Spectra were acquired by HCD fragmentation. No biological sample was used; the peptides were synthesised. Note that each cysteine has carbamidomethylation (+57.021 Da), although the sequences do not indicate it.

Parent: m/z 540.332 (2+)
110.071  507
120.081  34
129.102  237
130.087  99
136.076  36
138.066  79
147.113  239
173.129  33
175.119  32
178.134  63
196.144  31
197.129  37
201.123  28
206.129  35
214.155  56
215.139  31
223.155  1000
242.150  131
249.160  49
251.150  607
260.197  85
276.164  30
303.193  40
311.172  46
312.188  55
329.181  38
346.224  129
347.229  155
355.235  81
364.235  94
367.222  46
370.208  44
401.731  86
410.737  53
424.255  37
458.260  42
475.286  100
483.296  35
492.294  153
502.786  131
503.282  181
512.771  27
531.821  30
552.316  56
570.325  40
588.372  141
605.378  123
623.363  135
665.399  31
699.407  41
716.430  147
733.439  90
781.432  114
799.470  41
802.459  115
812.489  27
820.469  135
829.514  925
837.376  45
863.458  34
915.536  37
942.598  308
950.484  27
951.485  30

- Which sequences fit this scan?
  HIIQLQSIK
Match confidence: 0.99

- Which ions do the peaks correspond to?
  147.113 y_1
260.197 y_2
347.229 y_3
475.286 y_4
588.372 y_5
716.430 y_6
829.514 y_7
942.598 y_8
251.150 b_2
364.235 b_3
492.294 b_4
605.378 b_5
303.193 b_5 2+
733.439 b_6
367.222 b_6 2+
820.469 b_7
410.737 b_7 2+
129.102 y_1-H2O
130.087 y_1-NH3
458.260 y_4-NH3
699.407 y_6-NH3
812.489 y_7-NH3
346.224 b_3-H2O
802.459 b_7-H2O
401.731 b_7-H2O 2+
915.536 b_8-H2O
223.155 a_2
531.821 precursor-NH3 2+
173.129 internal SI-CO
201.123 internal SI
214.155 internal IQ-CO
242.150 internal IQ
311.172 internal LQS-H2O
329.181 internal LQS
355.235 internal IIQ
370.208 internal QLQ
483.296 internal IQLQ
110.071 immonium H

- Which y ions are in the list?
  y1, y2, y3, y4, y5, y6, y7 and y8.

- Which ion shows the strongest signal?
  m/z 223.155 is assigned as a_2, that is, the first 2 residues (HI), charge 1+, minus CO.

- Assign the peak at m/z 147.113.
  Peak at m/z 147.113, assigned y_1: the last residue (K), charge 1+.

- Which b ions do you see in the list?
  b2, b3, b4, b5, b6 and b7.